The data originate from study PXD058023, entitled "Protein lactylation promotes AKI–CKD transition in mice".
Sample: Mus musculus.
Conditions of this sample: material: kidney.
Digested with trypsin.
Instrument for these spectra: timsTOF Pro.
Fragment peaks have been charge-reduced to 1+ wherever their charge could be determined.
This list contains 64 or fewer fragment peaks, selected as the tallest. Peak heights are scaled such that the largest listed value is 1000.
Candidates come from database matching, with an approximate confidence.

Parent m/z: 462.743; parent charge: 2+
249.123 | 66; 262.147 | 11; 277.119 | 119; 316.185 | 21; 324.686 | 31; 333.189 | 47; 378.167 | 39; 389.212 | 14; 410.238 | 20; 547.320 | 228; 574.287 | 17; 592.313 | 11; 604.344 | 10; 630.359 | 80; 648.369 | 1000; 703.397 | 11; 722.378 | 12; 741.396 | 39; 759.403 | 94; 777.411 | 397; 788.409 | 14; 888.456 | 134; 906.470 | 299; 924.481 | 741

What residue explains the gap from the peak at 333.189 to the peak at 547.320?
Gap: 214.131 | Match: lysine (K) with hydroxyisobutyrylation | Residue mass: 214.132

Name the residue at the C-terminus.
It is arginine (R).

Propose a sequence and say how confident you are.
FETK[hydroxyisobutyryl]SAR
P(correct): 90%

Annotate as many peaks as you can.
648.369 -> y5+, 924.481 -> precursor+, 777.411 -> y6+, 547.320 -> y4+, 277.119 -> b2+, 759.403 -> y6-H2O+, 630.359 -> y5-H2O+, 249.123 -> a2+, 333.189 -> y3+, 378.167 -> b3+, 324.686 -> y5++, 316.185 -> internal TK[hydroxyisobutyryl], 574.287 -> b4-H2O+, 389.212 -> y6++

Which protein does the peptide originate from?
Coatomer subunit alpha (Copa, Q8CIE6), residues 5 to 11.

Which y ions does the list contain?
y3, y4, y5 and y6.